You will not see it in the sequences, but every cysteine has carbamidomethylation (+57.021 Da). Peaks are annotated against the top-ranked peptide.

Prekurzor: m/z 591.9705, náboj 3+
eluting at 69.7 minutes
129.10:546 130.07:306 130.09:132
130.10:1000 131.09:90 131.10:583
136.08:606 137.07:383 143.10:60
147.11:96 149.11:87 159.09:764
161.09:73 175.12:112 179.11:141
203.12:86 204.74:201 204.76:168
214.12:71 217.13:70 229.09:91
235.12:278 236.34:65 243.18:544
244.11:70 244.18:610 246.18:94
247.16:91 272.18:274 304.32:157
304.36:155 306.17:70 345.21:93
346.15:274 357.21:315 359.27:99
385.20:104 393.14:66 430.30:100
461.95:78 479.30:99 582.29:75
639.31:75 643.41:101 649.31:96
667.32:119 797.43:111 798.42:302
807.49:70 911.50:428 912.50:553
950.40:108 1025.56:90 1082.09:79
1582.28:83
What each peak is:
m/z 147.11: y1+
m/z 246.18: y2+
m/z 359.27: y3+
m/z 430.30: y4+
m/z 643.41: y6+
m/z 235.12: b2+
m/z 667.32: b6+
m/z 129.10: y1-H2O+
m/z 130.09: y1-NH3+
m/z 346.15: b3-H2O+
m/z 649.31: b6-H2O+
m/z 136.08: imm Y
m/z 159.09: imm W
Top hit: HPEFVGWDYNVALVK (0.99)
Mods: none | Molecular formula: C85H120N20O22 | Theoretical neutral mass: 1772.8886 Da | Precursor mass error: +0.6 ppm | Explained intensity: 29% | Protein match: AGAP005791-PA (1276457, Q7Q6K6) | Residues: 95-109 | Taxon: Anopheles gambiae | Order not shown by the fragments: H1-P2, E3-G6, W7-Y9, N10-V11

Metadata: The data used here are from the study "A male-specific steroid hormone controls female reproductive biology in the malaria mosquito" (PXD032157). Biological source: Anopheles gambiae str. PEST. The study asks which steroid hormones control female post-mating biology in Anopheles gambiae and identifies a male-specific ecdysteroid (3D20E) and its activating phosphatase. For proteomics, 15N-labelled virgin females were mated to unlabelled males, and female atria were collected at 3, 12 and 24 hours post-mating, alongside virgin atria and virgin male accessory glands, to identify male ejaculate proteins. Soluble (supernatant) and insoluble (pellet) fractions were analysed separately. Cleaved with trypsin. MS2 spectra: HCD, acquired on Q Exactive HF.